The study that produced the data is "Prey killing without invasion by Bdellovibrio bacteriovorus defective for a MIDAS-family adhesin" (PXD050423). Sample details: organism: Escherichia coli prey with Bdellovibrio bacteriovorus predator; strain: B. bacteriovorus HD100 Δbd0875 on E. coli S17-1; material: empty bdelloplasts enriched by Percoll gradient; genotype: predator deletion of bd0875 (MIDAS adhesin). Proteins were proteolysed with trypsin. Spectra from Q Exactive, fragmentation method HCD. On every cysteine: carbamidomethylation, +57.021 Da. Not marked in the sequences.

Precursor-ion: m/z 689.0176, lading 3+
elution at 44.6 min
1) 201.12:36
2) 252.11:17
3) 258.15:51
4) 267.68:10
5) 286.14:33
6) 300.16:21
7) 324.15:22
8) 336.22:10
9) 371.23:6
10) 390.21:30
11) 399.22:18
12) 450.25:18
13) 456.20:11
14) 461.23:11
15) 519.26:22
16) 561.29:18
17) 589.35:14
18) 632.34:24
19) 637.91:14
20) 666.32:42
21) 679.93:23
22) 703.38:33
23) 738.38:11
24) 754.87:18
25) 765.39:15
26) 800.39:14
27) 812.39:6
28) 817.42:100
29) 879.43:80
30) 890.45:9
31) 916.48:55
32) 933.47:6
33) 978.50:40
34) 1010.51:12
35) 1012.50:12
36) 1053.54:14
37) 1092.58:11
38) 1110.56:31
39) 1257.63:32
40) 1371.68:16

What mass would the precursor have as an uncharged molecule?
Take the m/z, subtract 1.00728, multiply what remains by 3, and you get 2064.031 Da.

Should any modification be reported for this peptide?
None to report.

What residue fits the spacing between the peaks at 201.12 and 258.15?
That is a gap of 57.03, so it matches glycine (G) (residue mass 57.02).

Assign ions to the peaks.
390.21 (y3+) | 519.26 (y4+) | 632.34 (y5+) | 703.38 (y6+) | 817.42 (y7+) | 916.48 (y8+) | 1053.54 (y9+) | 1110.56 (y10+) | 1257.63 (y11+) | 1371.68 (y12+) | 754.87 (y13++) | 201.12 (b2+) | 258.15 (b3+) | 371.23 (b4+) | 1012.50 (b9+) | 800.39 (y7-NH3+) | 765.39 (b14-NH3++) | 252.11 (int HN) | 324.15 (int WH) | 456.20 (int HNFG)

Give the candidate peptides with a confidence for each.
SLGLWHNFGHVNALESQR 99%

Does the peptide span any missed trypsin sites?
No, none.